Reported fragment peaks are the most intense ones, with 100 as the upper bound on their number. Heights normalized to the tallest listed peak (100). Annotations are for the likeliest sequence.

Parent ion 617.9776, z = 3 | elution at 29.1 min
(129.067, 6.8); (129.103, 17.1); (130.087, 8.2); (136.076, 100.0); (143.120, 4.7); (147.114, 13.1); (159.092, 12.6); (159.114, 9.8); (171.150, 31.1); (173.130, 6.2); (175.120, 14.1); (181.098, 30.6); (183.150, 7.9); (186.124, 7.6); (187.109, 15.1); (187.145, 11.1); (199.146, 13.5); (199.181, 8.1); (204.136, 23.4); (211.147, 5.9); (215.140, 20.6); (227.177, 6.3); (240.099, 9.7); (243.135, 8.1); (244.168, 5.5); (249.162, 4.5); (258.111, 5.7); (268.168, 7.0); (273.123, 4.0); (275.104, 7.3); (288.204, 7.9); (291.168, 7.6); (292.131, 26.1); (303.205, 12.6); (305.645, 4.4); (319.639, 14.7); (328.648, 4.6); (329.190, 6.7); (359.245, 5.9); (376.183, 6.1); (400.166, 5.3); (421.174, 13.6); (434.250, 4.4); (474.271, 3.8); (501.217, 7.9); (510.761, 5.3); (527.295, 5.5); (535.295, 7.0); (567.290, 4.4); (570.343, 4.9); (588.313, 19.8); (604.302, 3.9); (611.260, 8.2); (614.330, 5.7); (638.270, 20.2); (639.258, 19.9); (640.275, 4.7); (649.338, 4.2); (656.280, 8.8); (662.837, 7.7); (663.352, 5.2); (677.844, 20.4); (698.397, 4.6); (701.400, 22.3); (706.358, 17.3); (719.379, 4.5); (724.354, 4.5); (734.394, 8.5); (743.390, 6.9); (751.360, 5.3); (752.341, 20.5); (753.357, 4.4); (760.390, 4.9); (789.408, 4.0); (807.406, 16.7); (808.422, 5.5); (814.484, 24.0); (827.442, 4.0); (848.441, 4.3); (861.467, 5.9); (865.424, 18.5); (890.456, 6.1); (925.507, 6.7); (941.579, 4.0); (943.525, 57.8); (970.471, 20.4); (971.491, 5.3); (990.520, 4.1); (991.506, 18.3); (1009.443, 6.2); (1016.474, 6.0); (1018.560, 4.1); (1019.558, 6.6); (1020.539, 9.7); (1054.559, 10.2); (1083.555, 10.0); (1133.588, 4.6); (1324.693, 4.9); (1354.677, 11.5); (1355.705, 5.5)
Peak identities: 147.11 (y1), 204.14 (y2), 303.21 (y3), 434.25 (y4), 535.30 (y5), 649.34 (y6), 706.36 (y7), 807.41 (y8), 970.47 (y9), 1083.56 (y10), 656.28 (b5), 328.65 (b5++), 129.10 (y1-H2O), 130.09 (y1-NH3), 186.12 (y2-H2O), 187.11 (y2-NH3), 240.10 (b2-NH3), 501.22 (b4-H2O), 638.27 (b5-H2O), 639.26 (b5-NH3), 319.64 (b5-H2O++), 751.36 (b6-H2O), 752.34 (b6-NH3), 376.18 (b6-H2O++), 865.42 (b7-NH3), 273.12 (TGN internal), 400.17 (FDH internal), 136.08 (imm. Y)
Proposed peptide: QQFDHILYTGNTMVGK (high)
Molecular formula: C82H126N22O25S
Theoretical neutral mass: 1850.8985 Da
Error: +6.7 ppm
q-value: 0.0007
Residues the ladder does not order: Q1-H5

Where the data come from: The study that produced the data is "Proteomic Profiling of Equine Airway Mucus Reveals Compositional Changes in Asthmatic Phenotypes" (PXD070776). The specimen is from Equus caballus. Alcian Blue precipitation of mucus from cell-free BALF, resolubilisation, dialysis, FASP with Lys-C/trypsin digestion, C18 StageTip desalting; nano-LC (PepMap C18, 50 cm) on Q Exactive HF, data-dependent top-15, label-free quantification. Experimental condition: material: airway mucus from bronchoalveolar lavage fluid; extract: Alcian Blue precipitated mucus pellet, FASP tryptic digest. Protein digestion was performed with trypsin. Instrument used: Q Exactive HF. Fragmentation used: HCD.